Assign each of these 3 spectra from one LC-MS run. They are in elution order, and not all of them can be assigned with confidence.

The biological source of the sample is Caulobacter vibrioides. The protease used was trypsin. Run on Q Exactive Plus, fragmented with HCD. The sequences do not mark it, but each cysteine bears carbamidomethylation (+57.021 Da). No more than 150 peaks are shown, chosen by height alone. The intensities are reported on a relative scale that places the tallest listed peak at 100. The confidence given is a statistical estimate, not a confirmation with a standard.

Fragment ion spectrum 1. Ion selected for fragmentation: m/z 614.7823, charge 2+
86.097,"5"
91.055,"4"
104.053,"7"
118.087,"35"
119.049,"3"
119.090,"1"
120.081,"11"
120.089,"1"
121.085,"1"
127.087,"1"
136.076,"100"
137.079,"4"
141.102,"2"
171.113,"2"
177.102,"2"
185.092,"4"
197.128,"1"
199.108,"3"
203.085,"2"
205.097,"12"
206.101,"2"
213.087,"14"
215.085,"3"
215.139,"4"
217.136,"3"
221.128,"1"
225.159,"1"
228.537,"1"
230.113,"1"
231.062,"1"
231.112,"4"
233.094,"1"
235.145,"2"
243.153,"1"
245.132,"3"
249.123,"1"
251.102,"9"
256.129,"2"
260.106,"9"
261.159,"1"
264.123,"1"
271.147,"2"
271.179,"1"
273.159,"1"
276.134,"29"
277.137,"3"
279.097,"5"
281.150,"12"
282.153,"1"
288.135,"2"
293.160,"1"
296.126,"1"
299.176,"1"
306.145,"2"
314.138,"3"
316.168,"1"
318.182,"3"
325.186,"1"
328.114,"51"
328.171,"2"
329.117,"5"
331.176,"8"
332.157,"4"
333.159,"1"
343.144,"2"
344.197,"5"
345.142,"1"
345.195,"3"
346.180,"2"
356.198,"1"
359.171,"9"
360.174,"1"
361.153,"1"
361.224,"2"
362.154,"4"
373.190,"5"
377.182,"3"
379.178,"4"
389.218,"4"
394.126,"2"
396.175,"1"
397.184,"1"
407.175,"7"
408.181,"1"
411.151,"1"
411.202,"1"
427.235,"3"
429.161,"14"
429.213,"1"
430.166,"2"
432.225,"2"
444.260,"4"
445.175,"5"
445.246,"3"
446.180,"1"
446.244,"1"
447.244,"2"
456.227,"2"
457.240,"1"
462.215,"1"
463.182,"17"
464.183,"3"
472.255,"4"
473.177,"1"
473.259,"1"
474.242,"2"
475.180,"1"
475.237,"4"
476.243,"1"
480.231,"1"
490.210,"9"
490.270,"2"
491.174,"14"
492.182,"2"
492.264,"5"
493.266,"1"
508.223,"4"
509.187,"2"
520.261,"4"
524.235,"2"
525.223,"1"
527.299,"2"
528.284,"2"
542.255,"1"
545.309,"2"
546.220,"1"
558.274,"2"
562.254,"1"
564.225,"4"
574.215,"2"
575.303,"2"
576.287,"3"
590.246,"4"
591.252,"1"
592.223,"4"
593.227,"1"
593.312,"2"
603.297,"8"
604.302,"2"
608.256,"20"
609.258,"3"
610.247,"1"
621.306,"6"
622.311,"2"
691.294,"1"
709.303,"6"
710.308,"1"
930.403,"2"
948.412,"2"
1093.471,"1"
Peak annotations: none
Match: no confident match
Neutral mass: 1227.550 Da

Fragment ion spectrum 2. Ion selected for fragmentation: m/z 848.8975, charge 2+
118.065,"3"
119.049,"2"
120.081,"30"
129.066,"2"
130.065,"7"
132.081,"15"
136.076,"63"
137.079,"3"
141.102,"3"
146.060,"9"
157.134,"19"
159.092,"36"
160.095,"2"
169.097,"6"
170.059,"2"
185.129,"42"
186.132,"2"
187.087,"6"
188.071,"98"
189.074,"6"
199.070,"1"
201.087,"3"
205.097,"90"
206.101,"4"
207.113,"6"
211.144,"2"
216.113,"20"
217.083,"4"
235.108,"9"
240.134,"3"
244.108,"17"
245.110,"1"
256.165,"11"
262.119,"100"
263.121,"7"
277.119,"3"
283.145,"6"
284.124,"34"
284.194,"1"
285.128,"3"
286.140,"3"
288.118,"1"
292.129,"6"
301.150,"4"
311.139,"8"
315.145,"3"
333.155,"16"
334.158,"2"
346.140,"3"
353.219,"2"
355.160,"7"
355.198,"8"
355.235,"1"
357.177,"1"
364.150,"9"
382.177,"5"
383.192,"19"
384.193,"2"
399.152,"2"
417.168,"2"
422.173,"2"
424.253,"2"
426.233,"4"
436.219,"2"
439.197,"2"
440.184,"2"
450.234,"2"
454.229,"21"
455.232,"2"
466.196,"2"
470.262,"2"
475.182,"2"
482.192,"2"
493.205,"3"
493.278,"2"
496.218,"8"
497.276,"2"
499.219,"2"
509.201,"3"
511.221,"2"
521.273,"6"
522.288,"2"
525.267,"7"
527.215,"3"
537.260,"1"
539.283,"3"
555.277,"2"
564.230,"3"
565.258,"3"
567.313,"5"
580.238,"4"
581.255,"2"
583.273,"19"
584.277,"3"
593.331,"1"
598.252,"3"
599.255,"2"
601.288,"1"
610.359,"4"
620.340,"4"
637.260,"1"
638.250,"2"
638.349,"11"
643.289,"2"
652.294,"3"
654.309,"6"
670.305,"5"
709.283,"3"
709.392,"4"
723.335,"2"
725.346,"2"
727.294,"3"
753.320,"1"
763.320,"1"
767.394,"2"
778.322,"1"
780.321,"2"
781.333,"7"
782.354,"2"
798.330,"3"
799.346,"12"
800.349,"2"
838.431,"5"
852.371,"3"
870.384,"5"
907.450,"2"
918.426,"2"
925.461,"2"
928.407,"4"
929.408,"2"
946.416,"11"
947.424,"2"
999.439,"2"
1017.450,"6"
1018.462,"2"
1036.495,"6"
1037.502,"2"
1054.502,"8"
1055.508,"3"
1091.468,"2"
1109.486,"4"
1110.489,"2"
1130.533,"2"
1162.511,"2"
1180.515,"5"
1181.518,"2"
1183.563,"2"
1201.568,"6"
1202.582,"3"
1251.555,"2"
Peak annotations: none
Match: none found
Neutral mass: 1695.780 Da

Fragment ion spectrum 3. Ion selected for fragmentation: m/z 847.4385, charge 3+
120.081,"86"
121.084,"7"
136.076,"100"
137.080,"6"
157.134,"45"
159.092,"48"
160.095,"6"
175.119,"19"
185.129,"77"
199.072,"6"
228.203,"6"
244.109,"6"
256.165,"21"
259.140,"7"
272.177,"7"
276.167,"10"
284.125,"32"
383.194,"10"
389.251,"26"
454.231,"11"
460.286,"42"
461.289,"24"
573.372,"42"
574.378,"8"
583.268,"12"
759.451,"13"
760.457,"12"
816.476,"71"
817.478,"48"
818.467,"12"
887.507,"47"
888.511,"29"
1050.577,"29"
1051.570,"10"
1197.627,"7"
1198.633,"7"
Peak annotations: none
Match: not identified
Neutral mass: 2539.294 Da